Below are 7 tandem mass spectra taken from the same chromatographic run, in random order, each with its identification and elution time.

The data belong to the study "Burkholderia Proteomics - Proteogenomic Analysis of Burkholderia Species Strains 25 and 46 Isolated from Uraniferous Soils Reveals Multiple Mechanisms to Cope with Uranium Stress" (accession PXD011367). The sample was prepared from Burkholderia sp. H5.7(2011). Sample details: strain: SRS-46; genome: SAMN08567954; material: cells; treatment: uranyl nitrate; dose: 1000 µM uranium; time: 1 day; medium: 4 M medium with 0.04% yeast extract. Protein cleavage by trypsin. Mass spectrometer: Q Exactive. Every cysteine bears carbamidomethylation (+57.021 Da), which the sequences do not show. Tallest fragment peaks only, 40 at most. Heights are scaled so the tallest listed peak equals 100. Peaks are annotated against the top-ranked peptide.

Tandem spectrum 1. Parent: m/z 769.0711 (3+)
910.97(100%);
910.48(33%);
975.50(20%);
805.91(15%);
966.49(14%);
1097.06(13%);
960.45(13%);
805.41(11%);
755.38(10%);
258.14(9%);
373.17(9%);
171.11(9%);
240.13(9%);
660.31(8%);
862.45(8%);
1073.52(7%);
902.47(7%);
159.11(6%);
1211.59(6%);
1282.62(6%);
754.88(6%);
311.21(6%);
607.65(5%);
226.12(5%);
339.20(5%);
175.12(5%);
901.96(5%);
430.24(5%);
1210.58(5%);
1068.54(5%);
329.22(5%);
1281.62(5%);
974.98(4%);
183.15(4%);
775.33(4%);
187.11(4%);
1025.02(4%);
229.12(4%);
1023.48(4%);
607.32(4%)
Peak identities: y1 (175.12), y6 (660.31), y7 (775.33), y9 (960.45), y10 (1073.52), y11 (1210.58), y12 (1281.62), y15²⁺ (754.88), y16²⁺ (805.41), y18²⁺ (910.48), y19²⁺ (974.98), b2 (171.11), b3 (258.14), y18-NH3²⁺ (901.96), y19-NH3²⁺ (966.49), b3-H2O (240.13), b4-H2O (339.20), internal-GSVE (373.17), y15²⁺ isotope (755.38), y16²⁺ isotope (805.91), y11 isotope (1211.59), y12 isotope (1282.62)
Assignment: IGSVEPLTGGIAHLGKDNENGAR
Chance of being right: 99%
Eluted at 36.4 min

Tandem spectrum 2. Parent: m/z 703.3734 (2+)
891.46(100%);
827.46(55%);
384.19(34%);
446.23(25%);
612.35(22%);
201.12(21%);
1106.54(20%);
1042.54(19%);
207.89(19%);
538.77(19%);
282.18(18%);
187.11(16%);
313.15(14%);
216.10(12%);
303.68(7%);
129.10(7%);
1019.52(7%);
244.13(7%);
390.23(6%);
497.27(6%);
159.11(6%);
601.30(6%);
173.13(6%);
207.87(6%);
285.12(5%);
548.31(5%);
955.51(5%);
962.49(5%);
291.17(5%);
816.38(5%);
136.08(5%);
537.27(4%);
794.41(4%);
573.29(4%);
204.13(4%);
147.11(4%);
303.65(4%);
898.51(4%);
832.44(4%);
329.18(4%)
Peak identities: y1 (147.11), y2 (204.13), y3 (291.17), y4 (390.23), y5 (537.27), y8 (794.41), y9 (891.46), y9²⁺ (446.23), y10 (962.49), y11 (1019.52), y12 (1106.54), b2 (201.12), y1-H2O (129.10), y2-NH3 (187.11), y9-CH4SO (827.46), y11-CH4SO (955.51), b3-H2O (282.18), b6-H2O (497.27), a2 (173.13), internal-SGA (216.10), internal-VSG (244.13), internal-SGAP (313.15), internal-PGSLM(ox)V (601.30)
Assignment: LSVSGAPGSLM(ox)VSGK
Chance of being right: 99%
Eluted at 34.7 min

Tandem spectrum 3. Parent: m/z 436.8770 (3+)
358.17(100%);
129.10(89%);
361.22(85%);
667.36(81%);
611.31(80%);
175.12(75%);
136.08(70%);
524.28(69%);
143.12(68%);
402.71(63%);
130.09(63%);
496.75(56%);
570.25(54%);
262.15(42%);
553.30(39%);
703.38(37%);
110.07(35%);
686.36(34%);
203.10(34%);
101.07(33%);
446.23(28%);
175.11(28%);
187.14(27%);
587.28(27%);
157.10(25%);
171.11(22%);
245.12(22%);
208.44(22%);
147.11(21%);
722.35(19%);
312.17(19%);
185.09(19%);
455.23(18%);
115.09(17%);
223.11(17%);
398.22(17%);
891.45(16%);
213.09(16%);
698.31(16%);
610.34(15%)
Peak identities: y1 (175.12), y2 (262.15), y3 (361.22), y4 (524.28), y5 (611.31), b4 (358.17), b5 (455.23), b6 (570.25), b7 (698.31), y2-NH3 (245.12), y6-NH3 (722.35), internal-DP-CO (185.09), internal-DP (213.09), immonium Q (101.07), immonium Y (136.08)
Assignment: KGGDPDQSYVSR
Chance of being right: 99%
Eluted at 20.7 min

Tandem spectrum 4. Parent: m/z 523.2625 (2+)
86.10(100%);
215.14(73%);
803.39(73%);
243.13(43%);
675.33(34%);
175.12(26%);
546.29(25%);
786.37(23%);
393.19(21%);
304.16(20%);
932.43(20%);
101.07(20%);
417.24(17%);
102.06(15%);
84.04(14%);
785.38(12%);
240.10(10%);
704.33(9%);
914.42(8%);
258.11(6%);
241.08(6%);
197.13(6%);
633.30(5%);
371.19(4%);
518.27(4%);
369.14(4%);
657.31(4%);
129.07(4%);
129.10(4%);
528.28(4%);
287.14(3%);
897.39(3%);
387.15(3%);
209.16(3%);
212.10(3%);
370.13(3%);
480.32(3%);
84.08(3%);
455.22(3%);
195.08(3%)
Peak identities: y1 (175.12), y2 (304.16), y3 (417.24), y4 (546.29), y5 (675.33), y6 (803.39), y7 (932.43), b2 (243.13), b3 (371.19), y2-NH3 (287.14), y4-H2O (528.28), y5-H2O (657.31), y6-H2O (785.38), y6-NH3 (786.37), y6-H2O²⁺ (393.19), y7-H2O (914.42), a2 (215.14), internal-EQ-H2O (240.10), internal-EQ (258.11), internal-EQE-H2O (369.14), internal-EQE (387.15), immonium E-H2O (84.04), immonium L/I (86.10), immonium Q (101.07), immonium E (102.06)
Assignment: LEQEEIER
Chance of being right: 99%
Eluted at 23.7 min

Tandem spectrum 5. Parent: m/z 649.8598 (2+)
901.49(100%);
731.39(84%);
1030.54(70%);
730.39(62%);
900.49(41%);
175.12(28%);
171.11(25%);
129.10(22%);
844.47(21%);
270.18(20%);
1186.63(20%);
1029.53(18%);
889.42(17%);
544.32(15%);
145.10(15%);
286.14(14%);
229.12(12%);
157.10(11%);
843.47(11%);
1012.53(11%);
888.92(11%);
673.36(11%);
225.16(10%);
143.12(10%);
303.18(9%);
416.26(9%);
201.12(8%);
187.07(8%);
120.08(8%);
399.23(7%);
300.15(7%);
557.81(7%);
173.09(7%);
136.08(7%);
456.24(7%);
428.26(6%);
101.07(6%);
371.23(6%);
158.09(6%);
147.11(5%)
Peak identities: y1 (175.12), y2 (303.18), y3 (416.26), y4 (544.32), y5 (673.36), y6 (730.39), y7 (843.47), y8 (900.49), y9 (1029.53), b2 (171.11), b3 (270.18), b4 (399.23), b5 (456.24), y1-NH3 (158.09), a2 (143.12), a4 (371.23), internal-GVE (286.14), internal-EGL (300.15), immonium Q (101.07)
Assignment: LGVEGLGEQLQR
Chance of being right: 99%
Eluted at 37.2 min

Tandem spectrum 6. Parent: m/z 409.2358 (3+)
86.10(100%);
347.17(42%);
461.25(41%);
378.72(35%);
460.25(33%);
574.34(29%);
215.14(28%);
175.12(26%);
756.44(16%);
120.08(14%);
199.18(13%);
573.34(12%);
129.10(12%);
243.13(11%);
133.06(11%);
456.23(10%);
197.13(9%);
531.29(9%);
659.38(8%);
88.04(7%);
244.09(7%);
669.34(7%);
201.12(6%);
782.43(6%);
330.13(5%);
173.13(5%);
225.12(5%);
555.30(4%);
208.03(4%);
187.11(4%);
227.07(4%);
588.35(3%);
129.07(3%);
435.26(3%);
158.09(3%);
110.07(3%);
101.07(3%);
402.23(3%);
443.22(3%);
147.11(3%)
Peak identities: y1 (175.12), y4 (531.29), y5 (659.38), y6 (756.44), y6²⁺ (378.72), y7²⁺ (435.26), b2 (244.09), y1-NH3 (158.09), b2-NH3 (227.07), a1 (88.04), immonium L/I (86.10), immonium Q (101.07)
Assignment: DQLIPKENLR
Chance of being right: 99%
Probable second peptide in the scan: IDDVLNVSGHR, charge 3, m/z 408.88; its peaks: y4 (456.23), y5 (555.30), y6 (669.34), y7 (782.43)
Eluted at 30.1 min

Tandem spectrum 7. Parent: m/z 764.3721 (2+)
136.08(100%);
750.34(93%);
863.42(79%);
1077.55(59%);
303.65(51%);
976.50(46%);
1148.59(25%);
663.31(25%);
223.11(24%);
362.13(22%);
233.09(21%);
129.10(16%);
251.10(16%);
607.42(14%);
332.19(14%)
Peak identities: y4 (332.19), y7 (663.31), y8 (750.34), y9 (863.42), y10 (976.50), y11 (1077.55), y12 (1148.59), b2 (251.10), y1-H2O (129.10), b2-H2O (233.09), b3-H2O (362.13), a2 (223.11), immonium Y (136.08)
Assignment: YSEATLLSAMEGAGK
Chance of being right: 99%
Eluted at 45.5 min